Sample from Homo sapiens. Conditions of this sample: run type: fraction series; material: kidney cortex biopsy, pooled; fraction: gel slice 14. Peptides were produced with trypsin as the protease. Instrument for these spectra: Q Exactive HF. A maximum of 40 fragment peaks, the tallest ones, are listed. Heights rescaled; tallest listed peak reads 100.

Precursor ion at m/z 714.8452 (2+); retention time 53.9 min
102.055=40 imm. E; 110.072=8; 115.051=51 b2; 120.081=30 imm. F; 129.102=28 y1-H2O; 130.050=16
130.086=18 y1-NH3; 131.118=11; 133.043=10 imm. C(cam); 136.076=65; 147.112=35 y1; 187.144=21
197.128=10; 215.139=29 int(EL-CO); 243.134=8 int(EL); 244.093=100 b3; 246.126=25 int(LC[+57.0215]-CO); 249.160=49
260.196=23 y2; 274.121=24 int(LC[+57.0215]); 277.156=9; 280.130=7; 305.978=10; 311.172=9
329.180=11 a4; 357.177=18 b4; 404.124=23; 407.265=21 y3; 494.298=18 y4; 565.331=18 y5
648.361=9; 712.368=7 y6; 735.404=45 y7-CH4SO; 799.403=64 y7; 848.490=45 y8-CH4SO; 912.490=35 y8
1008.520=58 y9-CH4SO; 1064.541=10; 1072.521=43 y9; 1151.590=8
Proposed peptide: GGELC[+57.0215]LSM[+15.9949]ASFLK
Est. probability: 0.99
Chemical formula: C61H101N15O20S2; Monoisotopic mass: 1427.6789 Da; Precursor mass error: -2.1 ppm; Backbone bonds with an ion: 11 of 12; Observed mass: 1427.676 Da; Residues whose order the peaks leave open: none